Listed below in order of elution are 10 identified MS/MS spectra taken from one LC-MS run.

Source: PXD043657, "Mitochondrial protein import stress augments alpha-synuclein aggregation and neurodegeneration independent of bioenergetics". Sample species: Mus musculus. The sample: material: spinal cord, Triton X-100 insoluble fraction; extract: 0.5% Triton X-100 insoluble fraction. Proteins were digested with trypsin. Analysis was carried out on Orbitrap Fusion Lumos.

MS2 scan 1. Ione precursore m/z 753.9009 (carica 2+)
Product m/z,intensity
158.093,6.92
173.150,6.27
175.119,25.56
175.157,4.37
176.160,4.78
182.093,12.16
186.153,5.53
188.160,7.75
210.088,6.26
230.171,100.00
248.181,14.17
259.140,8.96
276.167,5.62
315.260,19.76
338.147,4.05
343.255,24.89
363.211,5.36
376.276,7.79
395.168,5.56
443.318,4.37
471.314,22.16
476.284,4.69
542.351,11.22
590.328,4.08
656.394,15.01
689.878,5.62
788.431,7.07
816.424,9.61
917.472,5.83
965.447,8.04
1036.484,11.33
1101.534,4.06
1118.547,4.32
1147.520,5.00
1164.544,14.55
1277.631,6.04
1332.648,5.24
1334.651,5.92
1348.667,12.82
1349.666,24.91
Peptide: [TMT6plex]-LQANC[Carbamidomethyl]TNSITR [99%]
Stretches of unproven order: none
Ions assigned:
| m/z | ion |
|---|---|
| 230.171 | intact tag |
| 175.119 | y1 |
| 343.255 | b1 |
| 471.314 | b2 |
| 315.260 | a1 |
| 656.394 | b4 |
| 1164.544 | y10 |
| 1036.484 | y9 |
| 542.351 | b3 |
| 816.424 | b5 |
| 259.140 | y2-NH3 |
| 965.447 | y8 |
| 788.431 | a5 |
| 158.093 | y1-NH3 |
| 917.472 | b6 |
| 276.167 | y2 |
| 1147.520 | y10-NH3 |
| 476.284 | y4 |
| 443.318 | a2 |
| 1118.547 | b8 |
| 590.328 | y5 |

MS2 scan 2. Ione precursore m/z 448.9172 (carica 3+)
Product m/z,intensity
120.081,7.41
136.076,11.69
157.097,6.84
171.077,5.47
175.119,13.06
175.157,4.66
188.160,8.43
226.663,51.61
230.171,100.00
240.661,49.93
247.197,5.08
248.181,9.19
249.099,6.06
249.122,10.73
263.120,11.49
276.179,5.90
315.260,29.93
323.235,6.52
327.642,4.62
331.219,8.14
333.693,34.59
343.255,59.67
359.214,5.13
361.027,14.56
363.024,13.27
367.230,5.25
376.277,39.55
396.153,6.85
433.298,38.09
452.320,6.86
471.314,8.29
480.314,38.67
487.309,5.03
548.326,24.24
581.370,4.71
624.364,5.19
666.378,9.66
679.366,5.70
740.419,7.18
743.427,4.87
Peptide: [TMT6plex]-IHADMDGK[TMT6plex] [99%]
Stretches of unproven order: none
Ions assigned:
| m/z | ion |
|---|---|
| 230.171 | intact tag |
| 343.255 | b1 |
| 240.661 | b2²⁺ |
| 376.277 | y1 |
| 480.314 | b2 |
| 433.298 | y2 |
| 333.693 | b4²⁺ |
| 315.260 | a1 |
| 548.326 | y3 |
| 666.378 | b4 |
| 452.320 | a2 |
| 276.179 | b3²⁺ |
| 679.366 | y4 |

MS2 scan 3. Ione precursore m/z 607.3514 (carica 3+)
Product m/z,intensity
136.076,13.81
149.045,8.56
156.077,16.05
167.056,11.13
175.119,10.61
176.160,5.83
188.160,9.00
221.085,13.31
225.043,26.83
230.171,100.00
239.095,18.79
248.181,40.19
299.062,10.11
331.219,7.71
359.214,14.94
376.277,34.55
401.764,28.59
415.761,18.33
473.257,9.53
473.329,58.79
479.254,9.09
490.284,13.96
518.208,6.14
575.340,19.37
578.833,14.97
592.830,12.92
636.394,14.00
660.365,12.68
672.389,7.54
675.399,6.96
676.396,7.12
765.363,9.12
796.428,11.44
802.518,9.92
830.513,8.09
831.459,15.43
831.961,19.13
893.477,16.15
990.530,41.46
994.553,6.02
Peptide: [TMT6plex]-ENK[TMT6plex]PPC[Carbamidomethyl]YPK[TMT6plex] [99%]
Stretches of unproven order: none
Ions assigned:
| m/z | ion |
|---|---|
| 230.171 | intact tag |
| 473.329 | y2 |
| 990.530 | y6 |
| 376.277 | y1 |
| 415.761 | b3²⁺ |
| 893.477 | y5 |
| 359.214 | b1 |
| 636.394 | y3 |
| 136.076 | Imm-Y |
| 592.830 | b6²⁺ |
| 796.428 | y4 |
| 802.518 | a3 |
| 473.257 | b2 |
| 830.513 | b3 |
| 331.219 | a1 |
| 518.208 | internal PPC[Carbamidomethyl]Y |

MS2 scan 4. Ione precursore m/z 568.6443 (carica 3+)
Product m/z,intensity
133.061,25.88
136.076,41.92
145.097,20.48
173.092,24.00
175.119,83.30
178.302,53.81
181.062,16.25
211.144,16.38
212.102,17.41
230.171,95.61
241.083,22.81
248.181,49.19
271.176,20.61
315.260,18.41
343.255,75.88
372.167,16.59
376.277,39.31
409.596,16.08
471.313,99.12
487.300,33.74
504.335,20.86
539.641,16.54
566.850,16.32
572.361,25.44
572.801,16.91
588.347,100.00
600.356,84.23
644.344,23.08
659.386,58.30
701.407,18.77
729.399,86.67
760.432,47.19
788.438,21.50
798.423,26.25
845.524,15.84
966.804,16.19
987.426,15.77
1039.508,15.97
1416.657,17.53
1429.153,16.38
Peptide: [TMT6plex]-LQEESQTATAQLR [99%]
Stretches of unproven order: S5-Q6, A10-L12
Ions assigned:
| m/z | ion |
|---|---|
| 588.347 | y5 |
| 471.313 | b2 |
| 230.171 | intact tag |
| 729.399 | b4 |
| 600.356 | b3 |
| 175.119 | y1 |
| 343.255 | b1 |
| 659.386 | y6 |
| 760.432 | y7 |
| 487.300 | y4 |
| 798.423 | b5-H2O |
| 572.361 | a3 |
| 173.092 | internal TA |
| 271.176 | y2-NH3 |
| 145.097 | internal TA-CO |
| 701.407 | a4 |
| 315.260 | a1 |

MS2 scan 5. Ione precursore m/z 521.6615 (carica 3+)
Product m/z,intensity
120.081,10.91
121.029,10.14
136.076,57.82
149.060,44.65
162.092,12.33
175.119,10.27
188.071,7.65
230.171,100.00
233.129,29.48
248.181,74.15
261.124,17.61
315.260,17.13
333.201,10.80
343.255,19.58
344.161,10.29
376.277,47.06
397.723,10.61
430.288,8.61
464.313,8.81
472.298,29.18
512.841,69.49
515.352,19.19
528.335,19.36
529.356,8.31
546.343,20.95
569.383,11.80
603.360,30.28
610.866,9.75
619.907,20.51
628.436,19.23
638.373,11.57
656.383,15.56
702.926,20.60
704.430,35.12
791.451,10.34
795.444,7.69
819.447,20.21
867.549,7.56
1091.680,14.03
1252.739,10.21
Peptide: [TMT6plex]-LEPSYVIRK[TMT6plex] [99%]
Stretches of unproven order: P3-S4, V6-R8
Ions assigned:
| m/z | ion |
|---|---|
| 230.171 | intact tag |
| 136.076 | Imm-Y |
| 376.277 | y1 |
| 472.298 | b2 |
| 546.343 | y7²⁺ |
| 819.447 | b5 |
| 343.255 | b1 |
| 628.436 | y3-NH3 |
| 515.352 | y2-NH3 |
| 315.260 | a1 |
| 656.383 | b4 |
| 1091.680 | y7 |
| 638.373 | b4-H2O |
| 791.451 | a5 |
| 610.866 | y8²⁺ |

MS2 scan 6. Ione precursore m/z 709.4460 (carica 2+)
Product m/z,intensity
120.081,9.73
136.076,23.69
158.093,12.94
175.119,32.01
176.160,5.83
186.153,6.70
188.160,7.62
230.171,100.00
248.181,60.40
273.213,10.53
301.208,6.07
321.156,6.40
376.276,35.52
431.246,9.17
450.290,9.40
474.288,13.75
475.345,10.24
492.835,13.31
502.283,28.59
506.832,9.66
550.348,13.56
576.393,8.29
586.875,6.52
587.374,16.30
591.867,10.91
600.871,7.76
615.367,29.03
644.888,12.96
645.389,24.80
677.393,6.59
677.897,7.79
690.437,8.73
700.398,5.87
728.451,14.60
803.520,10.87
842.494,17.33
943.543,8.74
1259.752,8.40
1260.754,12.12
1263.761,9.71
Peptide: [TMT6plex]-GSGAILNTVK[TMT6plex] [99%]
Stretches of unproven order: G1-G3
Ions assigned:
| m/z | ion |
|---|---|
| 230.171 | intact tag |
| 376.276 | y1 |
| 615.367 | b5 |
| 502.283 | b4 |
| 842.494 | b7 |
| 587.374 | a5 |
| 728.451 | b6 |
| 474.288 | a4 |
| 803.520 | y5 |
| 475.345 | y2 |
| 450.290 | y6-NH3²⁺ |
| 431.246 | b3 |
| 943.543 | b8 |
| 690.437 | y4 |
| 576.393 | y3 |

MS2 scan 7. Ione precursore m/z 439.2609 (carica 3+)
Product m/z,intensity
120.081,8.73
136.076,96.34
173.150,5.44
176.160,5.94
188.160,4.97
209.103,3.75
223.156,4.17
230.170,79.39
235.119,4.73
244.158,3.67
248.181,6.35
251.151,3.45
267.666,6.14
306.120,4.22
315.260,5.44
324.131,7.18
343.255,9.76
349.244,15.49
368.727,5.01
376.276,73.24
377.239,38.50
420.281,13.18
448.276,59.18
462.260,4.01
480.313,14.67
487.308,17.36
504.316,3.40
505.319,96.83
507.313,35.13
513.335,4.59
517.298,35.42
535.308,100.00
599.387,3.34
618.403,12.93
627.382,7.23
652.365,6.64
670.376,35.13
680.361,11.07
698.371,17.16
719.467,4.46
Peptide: [TMT6plex]-FASYIEK[TMT6plex] [99%]
Stretches of unproven order: none
Ions assigned:
| m/z | ion |
|---|---|
| 535.308 | b3 |
| 505.319 | y2 |
| 136.076 | Imm-Y |
| 230.170 | intact tag |
| 376.276 | y1 |
| 448.276 | b2 |
| 377.239 | b1 |
| 517.298 | b3-H2O |
| 507.313 | a3 |
| 670.376 | a4 |
| 487.308 | y2-H2O |
| 698.371 | b4 |
| 349.244 | a1 |
| 420.281 | a2 |
| 618.403 | y3 |
| 680.361 | b4-H2O |
| 120.081 | Imm-F |
| 244.158 | y2-H2O²⁺ |

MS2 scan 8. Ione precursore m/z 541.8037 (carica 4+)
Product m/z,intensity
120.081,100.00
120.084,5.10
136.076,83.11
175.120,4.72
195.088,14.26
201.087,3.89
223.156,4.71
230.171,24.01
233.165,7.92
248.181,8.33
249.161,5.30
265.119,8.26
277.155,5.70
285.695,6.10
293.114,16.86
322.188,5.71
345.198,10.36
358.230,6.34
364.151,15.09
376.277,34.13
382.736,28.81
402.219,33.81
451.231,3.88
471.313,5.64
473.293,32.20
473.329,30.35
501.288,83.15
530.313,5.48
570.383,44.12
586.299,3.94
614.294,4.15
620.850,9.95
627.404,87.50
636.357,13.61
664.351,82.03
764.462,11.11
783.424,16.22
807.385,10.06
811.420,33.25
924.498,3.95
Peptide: [TMT6plex]-DGVYFLYEALHGPPK[TMT6plex] [99%]
Stretches of unproven order: Y7-L10
Ions assigned:
| m/z | ion |
|---|---|
| 120.081 | Imm-F |
| 627.404 | y4 |
| 501.288 | b3 |
| 136.076 | Imm-Y |
| 664.351 | b4 |
| 570.383 | y3 |
| 376.277 | y1 |
| 402.219 | b2 |
| 811.420 | b5 |
| 473.293 | a3 |
| 473.329 | y2 |
| 382.736 | y5²⁺ |
| 230.171 | intact tag |
| 293.114 | internal YE |
| 783.424 | a5 |
| 364.151 | internal YEA |
| 195.088 | internal HG |
| 636.357 | a4 |
| 764.462 | y5 |
| 345.198 | b1 |
| 620.850 | y9²⁺ |
| 265.119 | internal YE-CO |
| 285.695 | y3²⁺ |
| 322.188 | internal ALH |
| 277.155 | internal LY |
| 530.313 | y8-H2O²⁺ |
| 249.161 | internal LY-CO |
| 924.498 | b6 |
| 201.087 | internal EA |
| 451.231 | internal EALH |

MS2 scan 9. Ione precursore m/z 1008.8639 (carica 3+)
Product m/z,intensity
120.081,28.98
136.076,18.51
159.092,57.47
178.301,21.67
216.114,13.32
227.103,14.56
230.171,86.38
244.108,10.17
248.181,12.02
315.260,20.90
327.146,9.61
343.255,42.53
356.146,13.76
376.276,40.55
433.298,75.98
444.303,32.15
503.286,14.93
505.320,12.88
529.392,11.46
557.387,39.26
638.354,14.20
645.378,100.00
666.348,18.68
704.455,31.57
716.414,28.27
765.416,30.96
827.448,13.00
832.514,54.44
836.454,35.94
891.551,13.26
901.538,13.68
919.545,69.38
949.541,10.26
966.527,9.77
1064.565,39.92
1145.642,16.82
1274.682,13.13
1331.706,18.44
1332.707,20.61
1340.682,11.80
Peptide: [TMT6plex]-ITLFQSPEEGWQLYTSAQAPDGK[TMT6plex] [99%]
Stretches of unproven order: P7-E8, W11-Q18, P20-D21
Ions assigned:
| m/z | ion |
|---|---|
| 645.378 | y4 |
| 230.171 | intact tag |
| 433.298 | y2 |
| 919.545 | b6 |
| 159.092 | Imm-W |
| 832.514 | b5 |
| 343.255 | b1 |
| 376.276 | y1 |
| 557.387 | b3 |
| 444.303 | b2 |
| 704.455 | b4 |
| 120.081 | Imm-F |
| 716.414 | y5 |
| 315.260 | a1 |
| 1332.707 | b10 M+1 |
| 136.076 | Imm-Y |
| 1331.706 | b10 |
| 1145.642 | b8 |
| 227.103 | internal PE |
| 356.146 | internal PEE |
| 901.538 | b6-H2O |
| 216.114 | internal GW-CO |
| 891.551 | a6 |
| 1274.682 | b9 |
| 827.448 | y6-NH3 |
| 529.392 | a3 |
| 244.108 | internal GW |
Probable second peptide in the scan: [TMT6plex]-LC[Carbamidomethyl]YVALDFEQEM[Oxidation]ATAASSSSLEK[TMT6plex], 3+, precursor 1008.84. Ions: b2 503.286, y2 505.320, b3 666.348, b4 765.416, b5 836.454, b6 949.541, y7 966.527, b7 1064.565, b9 1340.682

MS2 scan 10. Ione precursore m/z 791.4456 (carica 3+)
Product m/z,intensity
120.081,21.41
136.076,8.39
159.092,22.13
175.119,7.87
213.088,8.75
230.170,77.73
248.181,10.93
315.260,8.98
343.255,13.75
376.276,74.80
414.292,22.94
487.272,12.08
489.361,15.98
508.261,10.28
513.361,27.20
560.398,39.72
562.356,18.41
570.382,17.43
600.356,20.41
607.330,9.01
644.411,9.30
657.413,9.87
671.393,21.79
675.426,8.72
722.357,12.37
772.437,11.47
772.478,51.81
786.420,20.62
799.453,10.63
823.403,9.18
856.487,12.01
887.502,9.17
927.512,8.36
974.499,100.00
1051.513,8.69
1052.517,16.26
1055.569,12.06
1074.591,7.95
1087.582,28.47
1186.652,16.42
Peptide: [TMT6plex]-IAVGSDSDLVIWDPDALK[TMT6plex] [99%]
Stretches of unproven order: S7-D8, I11-W12
Ions assigned:
| m/z | ion |
|---|---|
| 974.499 | b8 |
| 230.170 | intact tag |
| 376.276 | y1 |
| 772.478 | y5 |
| 560.398 | y3 |
| 1087.582 | b9 |
| 513.361 | b3 |
| 414.292 | b2 |
| 159.092 | Imm-W |
| 570.382 | b4 |
| 1186.652 | b10 |
| 489.361 | y2 |
| 343.255 | b1 |
| 1055.569 | y7-H2O |
| 772.437 | b6 |
| 657.413 | b5 |
| 887.502 | y6 |
| 315.260 | a1 |
| 213.088 | internal DP |
| 675.426 | y4 |